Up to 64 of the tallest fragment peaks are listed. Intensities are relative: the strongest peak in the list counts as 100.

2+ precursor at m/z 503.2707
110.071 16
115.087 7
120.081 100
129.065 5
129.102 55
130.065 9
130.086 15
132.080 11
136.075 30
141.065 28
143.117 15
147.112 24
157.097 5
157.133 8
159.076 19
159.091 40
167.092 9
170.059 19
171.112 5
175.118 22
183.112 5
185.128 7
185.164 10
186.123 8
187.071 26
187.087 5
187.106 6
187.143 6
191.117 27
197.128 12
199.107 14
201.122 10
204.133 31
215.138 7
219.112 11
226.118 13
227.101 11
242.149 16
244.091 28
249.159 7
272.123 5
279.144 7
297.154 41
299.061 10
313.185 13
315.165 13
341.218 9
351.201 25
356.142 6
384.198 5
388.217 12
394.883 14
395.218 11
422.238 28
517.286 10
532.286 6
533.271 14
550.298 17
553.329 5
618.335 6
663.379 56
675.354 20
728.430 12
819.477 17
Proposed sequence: ADGVLQAFGK
Confidence: almost certain, 99%
Intensity explained: 47%
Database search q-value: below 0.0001
Protein's organism: Phaeodactylum tricornutum
Neutral mass: 1004.527 Da
Order not shown by the fragments: A1-D2
Peaks accounted for:
* 147.112 = y1
* 204.133 = y2
* 351.201 = y3
* 422.238 = y4
* 550.298 = y5
* 663.379 = y6
* 819.477 = y8
* 187.071 = b2
* 244.091 = b3
* 129.102 = y1-H2O
* 130.086 = y1-NH3
* 186.123 = y2-H2O
* 187.106 = y2-NH3
* 533.271 = y5-NH3
* 159.076 = a2
* 272.123 = internal DGV
* 313.185 = internal LQA
* 341.218 = internal VLQ
* 120.081 = immonium F

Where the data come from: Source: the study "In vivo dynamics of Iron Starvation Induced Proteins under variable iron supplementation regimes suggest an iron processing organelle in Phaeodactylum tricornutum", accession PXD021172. Sample species: Phaeodactylum tricornutum. Recorded for this sample: material: cells. Protein digestion was performed with trypsin. Measurements were performed with Q Exactive Plus as the instrument.